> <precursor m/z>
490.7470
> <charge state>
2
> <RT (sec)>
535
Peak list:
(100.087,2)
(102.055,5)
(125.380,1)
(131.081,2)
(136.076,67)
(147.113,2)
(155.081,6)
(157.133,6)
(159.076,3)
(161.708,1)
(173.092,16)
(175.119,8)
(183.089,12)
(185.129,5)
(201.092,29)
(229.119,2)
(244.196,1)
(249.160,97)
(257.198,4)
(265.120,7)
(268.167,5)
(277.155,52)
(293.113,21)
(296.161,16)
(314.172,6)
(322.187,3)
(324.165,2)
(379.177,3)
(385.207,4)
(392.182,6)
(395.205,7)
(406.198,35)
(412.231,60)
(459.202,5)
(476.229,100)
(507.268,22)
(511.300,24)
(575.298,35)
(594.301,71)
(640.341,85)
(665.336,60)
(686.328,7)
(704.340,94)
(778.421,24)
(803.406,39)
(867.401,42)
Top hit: IYEVPGM(+15.99)R - 99%
Modifications: oxidation on M7
Formula: C43H69N11O13S
Precursor error: -0.3 ppm
Cleavages seen: 6 of 7
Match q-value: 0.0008
Order not fixed by the main ion series: G6-M7
Peak labels: {"E immonium": 102.06, "Y immonium": 136.08, "int PG": 155.08, "y1": 175.12, "int EV": 229.12, "a2": 249.16, "int YE-CO": 265.12, "b2": 277.16, "int YE": 293.11, "y3": 379.18, "int YEV": 392.18, "b3": 406.20, "y4-CH4SO": 412.23, "y4-NH3": 459.20, "y4": 476.23, "y5-CH4SO": 511.30, "y5": 575.30, "y6-CH4SO": 640.34, "y6-H2O": 686.33, "y6": 704.34, "y7-CH4SO": 803.41, "y7": 867.40}
Another precursor seems to contribute: EALASGQFR/2 at m/z 489.75, with b3 314.17, y2 322.19, b4 385.21, y4 507.27, y5 594.30, y6 665.34, y7 778.42

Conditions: For digestion, trypsin was used.